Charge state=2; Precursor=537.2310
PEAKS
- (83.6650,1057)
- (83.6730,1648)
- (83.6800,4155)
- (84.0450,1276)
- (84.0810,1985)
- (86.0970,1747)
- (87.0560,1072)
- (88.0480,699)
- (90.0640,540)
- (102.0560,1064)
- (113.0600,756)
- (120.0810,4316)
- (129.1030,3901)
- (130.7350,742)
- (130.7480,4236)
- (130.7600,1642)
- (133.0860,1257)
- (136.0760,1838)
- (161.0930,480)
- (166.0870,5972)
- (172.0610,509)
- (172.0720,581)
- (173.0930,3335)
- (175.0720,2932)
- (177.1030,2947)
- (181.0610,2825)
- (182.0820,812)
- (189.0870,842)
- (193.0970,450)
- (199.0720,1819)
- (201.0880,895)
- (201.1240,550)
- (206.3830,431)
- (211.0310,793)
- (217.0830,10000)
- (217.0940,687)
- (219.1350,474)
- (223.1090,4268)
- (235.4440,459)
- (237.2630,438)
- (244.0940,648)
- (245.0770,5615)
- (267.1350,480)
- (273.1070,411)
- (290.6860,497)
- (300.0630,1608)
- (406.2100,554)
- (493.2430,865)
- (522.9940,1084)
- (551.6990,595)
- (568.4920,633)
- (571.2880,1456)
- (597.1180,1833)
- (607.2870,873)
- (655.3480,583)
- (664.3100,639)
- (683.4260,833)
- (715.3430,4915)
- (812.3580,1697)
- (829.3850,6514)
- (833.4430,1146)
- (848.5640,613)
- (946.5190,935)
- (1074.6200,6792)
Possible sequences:
#1 DENGSKGYGF [very high, 99%]
Modifications: none; Calculated mass: 1072.4462 Da; Precursor error: +1.2 ppm; Backbone bonds with an ion: 5 of 9; Observed mass: 1072.447 Da
Identified fragments: immonium E-H2O (84.0450), immonium K-NH3 (84.0810), immonium N (87.0560), immonium E (102.0560), immonium F (120.0810), immonium Y (136.0760), y1 (166.0870), a2 (217.0830), y2 (223.1090), b2 (245.0770), int(KGYG) (406.2100), y5 (571.2880), y7 (715.3430), y8-NH3 (812.3580), y8 (829.3850)

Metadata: Sample species: Homo sapiens. Sample details: material: xenograft tumor from NSG mouse; clinical group: acute myeloid leukemia; extract: MHC class I peptides. Measurement was carried out with no protease digestion. Run on Q Exactive HF.